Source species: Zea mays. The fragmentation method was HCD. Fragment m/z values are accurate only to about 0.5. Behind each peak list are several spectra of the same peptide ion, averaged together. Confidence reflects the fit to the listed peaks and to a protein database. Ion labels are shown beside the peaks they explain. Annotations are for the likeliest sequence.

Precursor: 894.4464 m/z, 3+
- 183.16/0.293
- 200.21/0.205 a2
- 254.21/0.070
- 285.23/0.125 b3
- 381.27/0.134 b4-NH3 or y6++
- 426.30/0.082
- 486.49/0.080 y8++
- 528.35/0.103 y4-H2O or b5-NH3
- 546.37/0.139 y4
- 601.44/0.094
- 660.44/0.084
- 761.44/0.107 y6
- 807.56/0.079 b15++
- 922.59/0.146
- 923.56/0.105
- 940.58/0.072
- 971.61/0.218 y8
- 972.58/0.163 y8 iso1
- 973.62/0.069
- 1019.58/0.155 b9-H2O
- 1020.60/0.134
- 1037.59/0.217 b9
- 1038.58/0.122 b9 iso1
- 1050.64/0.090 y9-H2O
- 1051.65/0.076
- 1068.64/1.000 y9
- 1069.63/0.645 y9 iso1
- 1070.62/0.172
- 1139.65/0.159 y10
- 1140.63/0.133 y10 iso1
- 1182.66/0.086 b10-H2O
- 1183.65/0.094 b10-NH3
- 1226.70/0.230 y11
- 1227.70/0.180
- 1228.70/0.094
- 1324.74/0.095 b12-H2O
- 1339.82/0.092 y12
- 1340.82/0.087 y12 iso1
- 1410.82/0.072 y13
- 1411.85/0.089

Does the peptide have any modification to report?
The answer is no.

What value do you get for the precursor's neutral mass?
With 1.00728 as the proton mass, (m/z − 1.00728) × 3 = 2680.317 Da.

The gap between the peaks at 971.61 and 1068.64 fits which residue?
The gap comes to 97.03. The residue that fits is proline (P), residue mass 97.05.

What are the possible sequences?
QVGIFYEEAYAALSAPPLSQHFDK
How sure: firm

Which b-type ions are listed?
b3, b9 and b15.

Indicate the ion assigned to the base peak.
The identity of the m/z 1068.64 peak is y9: the last 9 residues (PPLSQHFDK), charge 1+.

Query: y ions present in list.
y4, y6, y8, y9, y10, y11, y12 and y13.

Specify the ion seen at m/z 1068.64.
You are looking at y9 at m/z 1068.64, which corresponds to the last 9 residues (PPLSQHFDK), charge 1+.